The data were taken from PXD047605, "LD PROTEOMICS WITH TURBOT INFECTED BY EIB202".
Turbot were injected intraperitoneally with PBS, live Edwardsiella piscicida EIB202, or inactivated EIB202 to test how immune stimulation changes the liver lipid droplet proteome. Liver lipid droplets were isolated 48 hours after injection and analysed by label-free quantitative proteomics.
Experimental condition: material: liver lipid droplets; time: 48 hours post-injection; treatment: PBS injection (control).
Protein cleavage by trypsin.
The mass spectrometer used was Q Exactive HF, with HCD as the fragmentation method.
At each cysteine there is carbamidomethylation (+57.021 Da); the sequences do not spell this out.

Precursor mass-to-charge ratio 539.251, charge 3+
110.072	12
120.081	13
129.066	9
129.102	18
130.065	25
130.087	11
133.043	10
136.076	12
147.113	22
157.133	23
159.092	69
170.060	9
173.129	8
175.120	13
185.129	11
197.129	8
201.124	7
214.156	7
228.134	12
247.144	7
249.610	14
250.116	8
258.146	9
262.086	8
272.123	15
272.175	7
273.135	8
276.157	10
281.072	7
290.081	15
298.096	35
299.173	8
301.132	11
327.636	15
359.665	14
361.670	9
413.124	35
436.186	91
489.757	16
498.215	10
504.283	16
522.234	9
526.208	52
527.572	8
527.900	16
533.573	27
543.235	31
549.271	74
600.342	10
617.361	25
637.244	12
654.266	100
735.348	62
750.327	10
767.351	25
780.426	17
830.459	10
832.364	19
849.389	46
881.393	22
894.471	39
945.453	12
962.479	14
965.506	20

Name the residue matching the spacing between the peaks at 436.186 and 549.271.
The interval measures 113.085 and matches leucine or isoleucine (L/I), residue mass 113.084.

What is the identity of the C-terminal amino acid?
Lysine, K.

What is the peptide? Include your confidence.
CHDLQLNWICEK
Confidence: 0.99

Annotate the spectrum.
147.113 y1 | 276.157 y2 | 436.186 y3 | 549.271 y4 | 735.348 y5 | 849.389 y6 | 962.479 y7 | 298.096 b2 | 413.124 b3 | 526.208 b4 | 654.266 b5 | 327.636 b5(2+) | 767.351 b6 | 881.393 b7 | 129.102 y1-H2O | 130.087 y1-NH3 | 258.146 y2-H2O | 359.665 y5-NH3(2+) | 832.364 y6-NH3 | 945.453 y7-NH3 | 637.244 b5-NH3 | 750.327 b6-NH3 | 133.043 a1 | 498.215 a4 | 533.573 precursor-NH3(3+) | 228.134 int. LN | 262.086 int. CE-CO | 273.135 int. NW-CO | 290.081 int. CE | 301.132 int. NW | 110.072 Imm-H | 159.092 Imm-W
Further peaks fit a co-eluting peptide: LANYLETVR (2+), giving 175.120 y1 | 185.129 b2 | 299.173 b3 | 617.361 y5 | 780.426 y6 | 894.471 y7 | 965.506 y8